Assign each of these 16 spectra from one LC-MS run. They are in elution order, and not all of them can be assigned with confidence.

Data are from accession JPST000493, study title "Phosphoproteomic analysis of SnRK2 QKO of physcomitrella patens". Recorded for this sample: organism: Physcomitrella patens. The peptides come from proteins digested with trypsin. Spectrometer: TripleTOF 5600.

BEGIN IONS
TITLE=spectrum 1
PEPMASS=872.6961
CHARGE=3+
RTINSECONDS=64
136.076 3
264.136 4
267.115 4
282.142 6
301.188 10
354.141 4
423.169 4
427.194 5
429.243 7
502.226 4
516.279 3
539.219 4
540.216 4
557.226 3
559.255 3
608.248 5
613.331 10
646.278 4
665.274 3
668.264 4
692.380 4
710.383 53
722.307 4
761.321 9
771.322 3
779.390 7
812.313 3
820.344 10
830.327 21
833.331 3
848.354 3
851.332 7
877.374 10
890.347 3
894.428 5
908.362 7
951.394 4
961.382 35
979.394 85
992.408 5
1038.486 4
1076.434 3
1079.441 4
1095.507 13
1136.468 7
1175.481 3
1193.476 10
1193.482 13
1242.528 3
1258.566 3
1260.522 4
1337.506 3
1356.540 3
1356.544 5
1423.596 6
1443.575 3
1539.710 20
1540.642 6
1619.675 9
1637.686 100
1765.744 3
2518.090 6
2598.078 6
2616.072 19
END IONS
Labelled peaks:
y3 +GPK: 301.19
y5 +GA: 429.24
y6 +S: 516.28
y7 +P: 613.33
y8 +P: 710.38
y9 +S[Phospho]: 877.37
y10 +D: 992.41
y11 +S: 1079.44
y11²⁺: 540.22
y12 +G: 1136.47
y13 +G: 1193.48
y14 +Y: 1356.54
y15 +S: 1443.58
y16 +P: 1540.64
y17 +P: 1637.69
y19 +GA: 1765.74
b3 +MYQ: 423.17
b6 +GGA: 608.25
b7 +G: 665.27
b9 +GE: 851.33
b10 +G: 908.36
b11 +A: 979.39
b12 +P: 1076.43
b14 +PS: 1260.52
b15 +Y: 1423.60
y8-H2O: 692.38
y10-H3PO4: 894.43
y12-H3PO4: 1038.49
y13-H3PO4: 1095.51
y13-H2O: 1175.48
y14-H3PO4: 1258.57
y17-H3PO4: 1539.71
y17-H2O: 1619.68
b9-H2O: 833.33
b10-H2O: 890.35
b11-H2O: 961.38
b14-H2O: 1242.53
a2: 267.12
a11: 951.39
precursor: 2616.07
internal PPSYG: 502.23
internal PPSYGG: 559.26
immonium Y: 136.08
Proposed peptide: MYQGGAGGEGAPPSYGGSDS[Phospho]PPSGAGPK
Certainty: 99%
PTMs: phosphorylation on S20; Mass error: +1.1 ppm; Neutral mass: 2615.066 Da

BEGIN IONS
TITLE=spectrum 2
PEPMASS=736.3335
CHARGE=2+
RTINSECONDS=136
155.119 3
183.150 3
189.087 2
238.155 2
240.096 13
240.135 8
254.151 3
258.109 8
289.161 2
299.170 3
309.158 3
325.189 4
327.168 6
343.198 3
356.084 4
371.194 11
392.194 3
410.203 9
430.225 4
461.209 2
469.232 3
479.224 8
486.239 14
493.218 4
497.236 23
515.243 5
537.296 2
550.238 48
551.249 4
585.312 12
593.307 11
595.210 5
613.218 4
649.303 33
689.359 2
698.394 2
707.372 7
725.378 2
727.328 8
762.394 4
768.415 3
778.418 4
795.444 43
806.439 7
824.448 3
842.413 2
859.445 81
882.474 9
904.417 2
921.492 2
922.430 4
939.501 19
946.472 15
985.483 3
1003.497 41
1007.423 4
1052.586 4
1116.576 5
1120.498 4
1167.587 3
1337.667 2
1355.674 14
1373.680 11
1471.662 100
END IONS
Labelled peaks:
y2 +NR: 289.16
y4 +GM[Oxidation]: 493.22
y5 +G: 550.24
y6 +V: 649.30
y7 +I: 762.39
y8 +P: 859.45
y8²⁺: 430.23
y9 +S: 946.47
y10 +G: 1003.50
y11 +L: 1116.58
b2 +ST: 189.09
b3 +S[Phospho]: 356.08
b6 +LGS: 613.22
b9 +PIV: 922.43
y5-CH4SO: 486.24
y6-CH4SO: 585.31
y7-CH4SO: 698.39
y8-CH4SO: 795.44
y8-NH3: 842.41
y9-CH4SO: 882.47
y10-CH4SO: 939.50
y10-H2O: 985.48
y11-CH4SO: 1052.59
y12-H3PO4²⁺: 593.31
b3-H3PO4: 258.11
b4-H3PO4: 371.19
b6-H3PO4: 515.24
b6-H2O: 595.21
b8-H3PO4: 725.38
b9-H3PO4: 824.45
b9-H2O: 904.42
precursor-H2O²⁺: 727.33
precursor: 1471.66
Proposed peptide: STS[Phospho]LGSPIVGGM[Oxidation]NR
Certainty: 95%
PTMs: phosphorylation on S3 and oxidation on M12; Mass error: -0.9 ppm; Neutral mass: 1470.652 Da

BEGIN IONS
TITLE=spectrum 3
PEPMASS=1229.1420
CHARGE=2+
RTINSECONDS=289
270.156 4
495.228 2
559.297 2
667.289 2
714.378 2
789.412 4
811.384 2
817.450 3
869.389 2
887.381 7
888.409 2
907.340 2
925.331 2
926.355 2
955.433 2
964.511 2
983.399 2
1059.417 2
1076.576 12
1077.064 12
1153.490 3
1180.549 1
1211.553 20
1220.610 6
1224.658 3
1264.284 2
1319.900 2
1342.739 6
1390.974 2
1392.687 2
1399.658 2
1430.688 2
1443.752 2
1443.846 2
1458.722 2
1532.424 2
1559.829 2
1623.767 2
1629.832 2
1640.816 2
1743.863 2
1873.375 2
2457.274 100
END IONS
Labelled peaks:
y9: 817.45
y10 +F: 964.51
y14: 1342.74
y17 +ADT: 1629.83
y18 +N: 1743.86
y22²⁺: 1076.58
b7: 714.38
b16: 1640.82
b8-NH3: 811.38
b16-NH3: 1623.77
precursor-NH3²⁺: 1220.61
precursor: 2457.27
Proposed peptide: GFTPPTLNADTPAPIFGGSTGGLLR
Certainty: 90%
PTMs: none; Mass error: -0.2 ppm; Neutral mass: 2456.269 Da

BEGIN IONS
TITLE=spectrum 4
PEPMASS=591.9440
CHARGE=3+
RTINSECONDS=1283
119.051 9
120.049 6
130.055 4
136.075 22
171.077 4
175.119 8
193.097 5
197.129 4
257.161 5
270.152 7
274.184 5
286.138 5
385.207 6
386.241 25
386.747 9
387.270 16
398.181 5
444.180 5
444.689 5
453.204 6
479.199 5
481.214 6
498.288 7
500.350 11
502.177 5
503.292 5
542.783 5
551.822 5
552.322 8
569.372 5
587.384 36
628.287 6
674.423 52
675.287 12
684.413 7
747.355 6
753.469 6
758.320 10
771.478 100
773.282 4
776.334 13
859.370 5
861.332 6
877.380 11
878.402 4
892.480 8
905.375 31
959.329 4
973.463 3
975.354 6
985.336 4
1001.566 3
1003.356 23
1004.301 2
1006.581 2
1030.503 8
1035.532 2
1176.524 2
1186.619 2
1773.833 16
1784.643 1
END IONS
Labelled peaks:
y1 +R: 175.12
y2 +V: 274.18
y3 +L: 387.27
y4 +L: 500.35
y5 +S: 587.38
y6 +S: 674.42
y7 +P: 771.48
y7²⁺: 386.24
y9 +TE: 1001.57
b9: 1003.36
b9²⁺: 502.18
y2-NH3: 257.16
y5-H2O: 569.37
y7-H2O: 753.47
b7-H3PO4: 675.29
b8-H3PO4: 776.33
b9-H3PO4: 905.38
b9-H2O: 985.34
a9: 975.35
internal PSSL: 385.21
internal PSSLL: 498.29
immonium Y: 136.08
Proposed peptide: GGYGRDS[Phospho]TEPSSLLVR
Certainty: 95%
PTMs: phosphorylation on S7; Mass error: +0.4 ppm; Neutral mass: 1772.810 Da

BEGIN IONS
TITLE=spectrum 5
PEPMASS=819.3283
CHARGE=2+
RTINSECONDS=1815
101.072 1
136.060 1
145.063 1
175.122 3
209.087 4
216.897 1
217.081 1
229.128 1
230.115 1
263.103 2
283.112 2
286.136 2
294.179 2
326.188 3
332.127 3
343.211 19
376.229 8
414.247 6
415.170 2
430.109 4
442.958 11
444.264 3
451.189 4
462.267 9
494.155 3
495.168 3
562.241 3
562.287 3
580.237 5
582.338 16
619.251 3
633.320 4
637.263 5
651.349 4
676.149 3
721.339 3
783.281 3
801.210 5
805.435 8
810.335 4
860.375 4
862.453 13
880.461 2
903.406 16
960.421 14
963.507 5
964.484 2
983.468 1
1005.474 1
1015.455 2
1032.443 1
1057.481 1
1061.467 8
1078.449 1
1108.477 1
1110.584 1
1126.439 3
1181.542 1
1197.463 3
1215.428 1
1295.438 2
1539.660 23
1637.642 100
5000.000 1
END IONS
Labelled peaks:
y1 +R: 175.12
y3 +PA: 343.21
y4 +A: 414.25
y6 +PA: 582.34
y9 +PGS[Phospho]: 903.41
y10 +G: 960.42
y11 +T: 1061.47
b2 +FD: 263.10
b3 +S[Phospho]: 430.11
b12: 1295.44
y2-NH3: 229.13
y3-NH3: 326.19
y7-H3PO4: 651.35
y9-H3PO4: 805.44
y10-H3PO4: 862.45
y11-H3PO4: 963.51
y12-H3PO4: 1110.58
b3-H3PO4: 332.13
b5-H3PO4: 580.24
b6-H3PO4: 637.26
b11-H3PO4: 1126.44
b12-H3PO4: 1197.46
precursor: 1637.64
Proposed peptide: FDS[Phospho]FTGPGS[Phospho]PAAPAR
Certainty: 90%
PTMs: phosphorylation on S3 and phosphorylation on S9; Mass error: +5.9 ppm; Neutral mass: 1636.642 Da

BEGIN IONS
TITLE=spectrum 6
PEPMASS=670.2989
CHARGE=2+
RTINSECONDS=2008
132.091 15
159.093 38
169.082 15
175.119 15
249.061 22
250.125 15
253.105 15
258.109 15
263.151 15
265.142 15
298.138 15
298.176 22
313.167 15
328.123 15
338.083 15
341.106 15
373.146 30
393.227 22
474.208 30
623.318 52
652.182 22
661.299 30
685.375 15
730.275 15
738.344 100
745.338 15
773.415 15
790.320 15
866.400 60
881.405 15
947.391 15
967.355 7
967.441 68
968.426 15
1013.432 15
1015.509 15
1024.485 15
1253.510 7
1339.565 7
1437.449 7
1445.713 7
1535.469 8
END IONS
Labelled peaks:
y1 +R: 175.12
y3 +FA: 393.23
y5 +TE: 623.32
y6 +D: 738.34
y7 +Q: 866.40
y8 +T: 967.44
b3 +DAW: 373.15
b8: 947.39
precursor-H2O²⁺: 661.30
immonium W: 159.09
Proposed peptide: DAWTQDTEFAR
Certainty: 99%
PTMs: none; Mass error: -0.6 ppm; Neutral mass: 1338.583 Da

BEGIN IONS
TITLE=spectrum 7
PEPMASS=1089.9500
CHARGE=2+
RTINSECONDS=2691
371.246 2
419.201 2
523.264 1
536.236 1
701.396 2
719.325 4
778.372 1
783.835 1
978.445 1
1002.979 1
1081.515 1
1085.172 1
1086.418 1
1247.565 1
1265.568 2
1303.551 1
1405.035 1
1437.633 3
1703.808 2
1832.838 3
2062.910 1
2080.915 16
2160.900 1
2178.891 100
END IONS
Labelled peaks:
y4: 536.24
y6 +LE: 778.37
y8 +AE: 978.45
b3 +RFD: 419.20
b6 +NGE: 719.33
b9 +TVS[Phospho]: 1086.42
b12-H3PO4: 1303.55
precursor: 2178.89
Proposed peptide: RFDNGETVS[Phospho]DAELEMEEK
Certainty: 45%
Competing matches: RFDNGET[Phospho]VSDAELEMEEK, 40%
Neutral mass: 2177.885 Da

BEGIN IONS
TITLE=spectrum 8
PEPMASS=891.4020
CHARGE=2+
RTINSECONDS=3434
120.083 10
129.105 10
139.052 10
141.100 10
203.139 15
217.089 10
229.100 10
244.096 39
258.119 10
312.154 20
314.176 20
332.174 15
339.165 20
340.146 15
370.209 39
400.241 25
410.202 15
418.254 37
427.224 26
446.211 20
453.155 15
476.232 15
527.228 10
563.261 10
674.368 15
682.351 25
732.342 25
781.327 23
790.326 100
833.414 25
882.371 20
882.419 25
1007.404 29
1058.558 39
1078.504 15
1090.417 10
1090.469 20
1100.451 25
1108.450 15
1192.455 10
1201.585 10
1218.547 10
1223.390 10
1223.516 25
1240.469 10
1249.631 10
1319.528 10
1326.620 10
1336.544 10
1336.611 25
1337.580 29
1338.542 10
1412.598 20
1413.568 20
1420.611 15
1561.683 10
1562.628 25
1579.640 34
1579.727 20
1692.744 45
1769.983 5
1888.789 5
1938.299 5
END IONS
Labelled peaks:
y2 +LA: 203.14
y10: 1100.45
y14: 1412.60
b3 +QLQ: 370.21
b4 +G: 427.22
b7 +PGT: 682.35
b10 +S[Phospho]SA: 1007.40
b11 +T: 1108.45
b12 +D: 1223.52
b15 +LNE: 1579.64
b16 +L: 1692.74
y3-H2O: 314.18
y13-H2O: 1337.58
y13-NH3: 1338.54
b4-NH3: 410.20
b11-H2O: 1090.47
b13-NH3: 1319.53
b15-H2O: 1561.68
b15-NH3: 1562.63
Proposed peptide: QLQGPGTS[Phospho]SATDLNELA
Certainty: 50%
Competing matches: QLQGPGTSS[Phospho]ATDLNELA, 40%; QLQGPGTSSAT[Phospho]DLNELA, 5%
Neutral mass: 1780.789 Da

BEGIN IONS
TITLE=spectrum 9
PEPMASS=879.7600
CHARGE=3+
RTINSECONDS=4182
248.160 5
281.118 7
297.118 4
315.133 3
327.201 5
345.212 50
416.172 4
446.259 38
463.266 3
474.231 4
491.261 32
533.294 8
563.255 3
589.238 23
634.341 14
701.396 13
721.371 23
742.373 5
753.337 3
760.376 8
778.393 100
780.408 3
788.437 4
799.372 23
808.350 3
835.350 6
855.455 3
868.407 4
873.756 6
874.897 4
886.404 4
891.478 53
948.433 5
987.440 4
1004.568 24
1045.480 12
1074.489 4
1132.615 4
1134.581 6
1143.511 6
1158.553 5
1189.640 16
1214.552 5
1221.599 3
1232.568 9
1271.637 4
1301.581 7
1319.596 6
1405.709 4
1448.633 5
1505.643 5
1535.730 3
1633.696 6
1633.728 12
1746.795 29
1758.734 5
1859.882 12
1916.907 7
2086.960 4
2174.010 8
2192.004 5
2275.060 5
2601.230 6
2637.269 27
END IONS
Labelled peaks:
y2 +TK: 248.16
y3 +P: 345.21
y4 +T: 446.26
y5 +S: 533.29
y6 +T: 634.34
y7 +S: 721.37
y8 +G: 778.39
y9 +L: 891.48
y10 +L: 1004.57
y11 +Q: 1132.62
y12 +G: 1189.64
y14 +SE: 1405.71
b6: 589.24
b8 +PI: 799.37
b9 +S: 886.40
b10 +T: 987.44
b11 +S: 1074.49
b13 +SA: 1232.57
b14 +S: 1319.60
b15 +E: 1448.63
b16 +G: 1505.64
b17 +Q: 1633.70
b18 +L: 1746.80
b19 +L: 1859.88
b20 +G: 1916.91
b23 +STS: 2192.00
y3-H2O: 327.20
y8-H2O: 760.38
b6-H3PO4: 491.26
b8-H3PO4: 701.40
b9-H3PO4: 788.44
b9-H2O: 868.41
b12-H2O: 1143.51
b13-H3PO4: 1134.58
b13-H2O: 1214.55
b14-H3PO4: 1221.60
b14-H2O: 1301.58
b17-H3PO4: 1535.73
b22-H2O: 2086.96
b23-H2O: 2174.01
b24-H2O: 2275.06
precursor-H2O³⁺: 873.76
precursor: 2637.27
Proposed peptide: GPGS[Phospho]PLPISTSSASEGQLLGSTSTPTK
Certainty: 99%
PTMs: phosphorylation on S4; Mass error: -0.0 ppm; Neutral mass: 2636.258 Da

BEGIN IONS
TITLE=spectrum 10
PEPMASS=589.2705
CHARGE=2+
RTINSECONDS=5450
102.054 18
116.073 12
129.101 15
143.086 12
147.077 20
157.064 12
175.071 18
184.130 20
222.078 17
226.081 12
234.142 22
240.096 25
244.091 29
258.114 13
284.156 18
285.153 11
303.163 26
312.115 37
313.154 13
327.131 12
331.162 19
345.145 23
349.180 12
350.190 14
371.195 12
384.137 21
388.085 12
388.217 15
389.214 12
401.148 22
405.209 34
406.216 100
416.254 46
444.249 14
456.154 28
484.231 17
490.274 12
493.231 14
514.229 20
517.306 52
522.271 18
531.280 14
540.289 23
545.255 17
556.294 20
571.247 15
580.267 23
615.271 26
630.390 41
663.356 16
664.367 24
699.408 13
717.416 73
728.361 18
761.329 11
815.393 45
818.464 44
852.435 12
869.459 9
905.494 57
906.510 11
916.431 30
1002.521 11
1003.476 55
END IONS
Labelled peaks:
y2 +SK: 234.14
y3 +S[Phospho]: 401.15
y4 +L: 514.23
y5 +T: 615.27
y6 +L: 728.36
y7 +S: 815.39
y8 +T: 916.43
y9 +S: 1003.48
b2 +SS: 175.07
y1-H2O: 129.10
y3-H3PO4: 303.16
y4-H3PO4: 416.25
y5-H3PO4: 517.31
y6-H3PO4: 630.39
y7-H3PO4: 717.42
y8-H3PO4: 818.46
y9-H3PO4: 905.49
y9-H2O²⁺: 493.23
b2-H2O: 157.06
b3-H2O: 244.09
b4-H2O: 345.15
b6-H2O: 545.26
a2: 147.08
precursor-H3PO4²⁺: 540.29
precursor-H2O²⁺: 580.27
Proposed peptide: SSSTSLTLS[Phospho]SK
Certainty: 65%
Competing matches: SSSTSLTLSS[Phospho]K, 35%
Neutral mass: 1176.526 Da

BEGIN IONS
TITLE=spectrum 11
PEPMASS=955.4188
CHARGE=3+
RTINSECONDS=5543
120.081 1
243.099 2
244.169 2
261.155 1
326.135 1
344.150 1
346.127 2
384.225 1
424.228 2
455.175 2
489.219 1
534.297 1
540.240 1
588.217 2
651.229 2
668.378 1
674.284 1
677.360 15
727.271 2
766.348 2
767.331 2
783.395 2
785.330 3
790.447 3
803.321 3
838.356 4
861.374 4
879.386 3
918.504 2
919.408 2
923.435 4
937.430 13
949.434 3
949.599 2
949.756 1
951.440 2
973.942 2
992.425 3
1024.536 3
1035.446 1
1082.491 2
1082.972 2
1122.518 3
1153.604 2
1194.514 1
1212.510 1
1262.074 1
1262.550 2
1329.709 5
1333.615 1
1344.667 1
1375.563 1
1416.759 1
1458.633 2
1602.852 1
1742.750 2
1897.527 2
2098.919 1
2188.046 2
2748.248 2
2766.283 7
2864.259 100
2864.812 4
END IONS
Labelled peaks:
y2 +PK: 244.17
y7: 766.35
y10 +IQD: 1122.52
y18²⁺: 1082.49
b2 +[Acetyl]-AE: 243.10
b3 +T: 344.15
b5 +ED: 588.22
b7 +LH: 838.36
b8 +L: 951.44
b10 +TC[Carbamidomethyl]: 1212.51
b11 +Y: 1375.56
b14 +THE: 1742.75
b16²⁺ +IQ: 992.43
b17 +D: 2098.92
y4-H3PO4: 384.23
y7-H3PO4: 668.38
y8-H3PO4: 783.40
y10-H3PO4: 1024.54
y11-H3PO4: 1153.60
b3-H2O: 326.14
b4-H2O: 455.18
b10-H2O: 1194.51
b12-H2O: 1458.63
b15-H2O²⁺: 919.41
b22-H3PO4²⁺: 1262.07
precursor-H2O³⁺: 949.43
precursor-NH3³⁺: 949.76
precursor: 2864.26
internal TED: 346.13
Proposed peptide: [Acetyl]-AETEDLHLTC[Carbamidomethyl]YTHEIQDGLNAS[Phospho]PK
Certainty: 99%
PTMs: acetylation on the N-terminus, carbamidomethylation on C10 and phosphorylation on S22; Mass error: -0.9 ppm; Neutral mass: 2863.235 Da

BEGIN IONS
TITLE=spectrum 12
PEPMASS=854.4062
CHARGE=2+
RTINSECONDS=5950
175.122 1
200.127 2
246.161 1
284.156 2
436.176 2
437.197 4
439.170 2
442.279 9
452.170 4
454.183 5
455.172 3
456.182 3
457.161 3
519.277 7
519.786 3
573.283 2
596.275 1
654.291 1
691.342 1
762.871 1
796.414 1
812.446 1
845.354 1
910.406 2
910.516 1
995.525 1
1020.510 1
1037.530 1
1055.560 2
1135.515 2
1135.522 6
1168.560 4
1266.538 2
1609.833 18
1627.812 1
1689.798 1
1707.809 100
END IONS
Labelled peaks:
y1 +R: 175.12
y2 +A: 246.16
y4 +PV: 442.28
y10: 1135.52
y12²⁺ +GD: 654.29
b6: 573.28
b12: 1266.54
y10-H3PO4: 1037.53
y10-H3PO4²⁺: 519.28
b3-H2O: 284.16
b12-H3PO4: 1168.56
precursor: 1707.81
Proposed peptide: STLVGDPEGSRS[Phospho]PVAR
Certainty: 70%
Competing matches: STLVGDPEGS[Phospho]RSPVAR, 20%
Neutral mass: 1706.798 Da

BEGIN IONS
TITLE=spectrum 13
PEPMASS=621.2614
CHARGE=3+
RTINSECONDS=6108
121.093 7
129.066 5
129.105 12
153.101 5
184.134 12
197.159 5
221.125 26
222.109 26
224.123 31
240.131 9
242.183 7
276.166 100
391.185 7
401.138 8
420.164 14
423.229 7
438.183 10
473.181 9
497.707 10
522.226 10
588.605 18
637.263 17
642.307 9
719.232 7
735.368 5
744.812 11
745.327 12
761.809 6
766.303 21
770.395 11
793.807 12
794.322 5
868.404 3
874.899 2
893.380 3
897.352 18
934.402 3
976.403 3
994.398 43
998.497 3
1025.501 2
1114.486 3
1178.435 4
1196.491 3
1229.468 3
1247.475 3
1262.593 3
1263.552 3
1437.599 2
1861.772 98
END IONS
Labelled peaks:
y2 +TR: 276.17
y4 +MD: 522.23
y5 +D: 637.26
y6 +E: 766.30
y7 +M: 897.35
y8 +P: 994.40
y8²⁺: 497.71
b2 +KL: 242.18
b13²⁺: 793.81
y8-H2O: 976.40
y13-H3PO4²⁺: 761.81
b6-H3PO4: 642.31
b7-H3PO4: 770.40
b9-H3PO4: 998.50
b13-H3PO4²⁺: 744.81
precursor-H3PO4³⁺: 588.61
precursor: 1861.77
internal PMEDMD: 719.23
Proposed peptide: KLS[Phospho]DSEKPMEDMDTR
Certainty: 55%
Competing matches: KLSDS[Phospho]EKPMEDMDTR, 40%
Neutral mass: 1860.762 Da

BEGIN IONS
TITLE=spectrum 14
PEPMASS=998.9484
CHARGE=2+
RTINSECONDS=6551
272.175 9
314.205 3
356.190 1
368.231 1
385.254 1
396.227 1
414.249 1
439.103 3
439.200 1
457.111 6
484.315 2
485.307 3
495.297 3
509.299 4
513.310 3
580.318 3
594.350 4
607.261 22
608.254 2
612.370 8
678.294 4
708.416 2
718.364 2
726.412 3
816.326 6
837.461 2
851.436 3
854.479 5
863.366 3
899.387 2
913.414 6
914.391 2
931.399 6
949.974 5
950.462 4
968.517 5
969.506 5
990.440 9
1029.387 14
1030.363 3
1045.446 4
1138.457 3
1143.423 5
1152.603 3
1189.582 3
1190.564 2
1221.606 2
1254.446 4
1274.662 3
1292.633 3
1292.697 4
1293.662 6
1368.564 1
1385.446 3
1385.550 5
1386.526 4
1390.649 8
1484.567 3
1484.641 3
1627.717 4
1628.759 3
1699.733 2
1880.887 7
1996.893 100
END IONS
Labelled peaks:
y2 +PR: 272.18
y5 +PAS[Phospho]: 607.26
y6 +A: 678.29
y9 +PSS[Phospho]: 1029.39
y10 +N: 1143.42
y12 +NQ: 1385.55
y13 +V: 1484.57
b5: 513.31
b6 +V: 612.37
b7 +N: 726.41
b8 +Q: 854.48
b9 +N: 968.52
b11 +PS: 1152.60
b13 +S[Phospho]A: 1390.65
y6-H3PO4: 580.32
y9-H3PO4: 931.40
y10-H3PO4: 1045.45
y11-NH3: 1254.45
b5-H2O: 495.30
b6-H2O: 594.35
b7-H2O: 708.42
b8-NH3: 837.46
b12-H3PO4: 1221.61
b16-H3PO4: 1627.72
a5: 485.31
precursor-H3PO4²⁺: 949.97
precursor-NH3²⁺: 990.44
precursor: 1996.89
internal TLV: 314.21
Proposed peptide: VAQTLVNQNPSS[Phospho]APAS[Phospho]PR
Certainty: 75%
Competing matches: VAQTLVNQNPS[Phospho]SAPAS[Phospho]PR, 20%
Neutral mass: 1995.882 Da

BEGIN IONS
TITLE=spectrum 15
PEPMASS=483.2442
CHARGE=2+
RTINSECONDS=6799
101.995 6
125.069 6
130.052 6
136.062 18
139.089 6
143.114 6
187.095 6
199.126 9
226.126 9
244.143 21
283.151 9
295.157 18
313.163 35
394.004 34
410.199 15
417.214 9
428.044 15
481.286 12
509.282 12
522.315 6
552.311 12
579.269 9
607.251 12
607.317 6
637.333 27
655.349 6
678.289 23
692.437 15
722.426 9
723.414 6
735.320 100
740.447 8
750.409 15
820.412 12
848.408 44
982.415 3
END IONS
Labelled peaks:
b2 +RS: 244.14
b5 +S[Phospho]PV: 607.25
b6 +A: 678.29
b7 +G: 735.32
b8 +I: 848.41
b2-H2O: 226.13
b3-H3PO4: 313.16
b5-H3PO4: 509.28
b7-H3PO4: 637.33
a5: 579.27
a8: 820.41
Proposed peptide: RSS[Phospho]PVAGIV
Certainty: 95%
PTMs: phosphorylation on S3; Mass error: -0.5 ppm; Neutral mass: 964.474 Da

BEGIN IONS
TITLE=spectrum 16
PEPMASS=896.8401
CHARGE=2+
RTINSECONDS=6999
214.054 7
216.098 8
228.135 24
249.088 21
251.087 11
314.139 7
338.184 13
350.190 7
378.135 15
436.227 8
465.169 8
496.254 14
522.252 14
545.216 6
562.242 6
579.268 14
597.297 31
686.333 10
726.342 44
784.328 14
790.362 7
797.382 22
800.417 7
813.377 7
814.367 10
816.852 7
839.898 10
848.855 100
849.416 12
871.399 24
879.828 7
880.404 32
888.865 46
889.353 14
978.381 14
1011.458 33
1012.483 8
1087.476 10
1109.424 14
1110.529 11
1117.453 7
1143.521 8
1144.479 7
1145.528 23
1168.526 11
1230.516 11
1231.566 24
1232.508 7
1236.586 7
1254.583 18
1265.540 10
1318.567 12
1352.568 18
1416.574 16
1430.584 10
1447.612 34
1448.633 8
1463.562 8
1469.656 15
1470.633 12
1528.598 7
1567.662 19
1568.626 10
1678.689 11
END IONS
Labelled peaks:
y6: 522.25
y7 +G: 579.27
y8 +F: 726.34
y9 +S: 813.38
b2 +TM[Oxidation]: 249.09
b3 +E: 378.14
b4 +S: 465.17
y7-NH3: 562.24
y13-H3PO4: 1143.52
y14-H3PO4: 1230.52
Proposed peptide: TM[Oxidation]ESSGS[Phospho]FGSFGSSGGSK
Certainty: 70%
Competing matches: TM[Oxidation]ESS[Phospho]GSFGSFGSSGGSK, 15%
Neutral mass: 1791.666 Da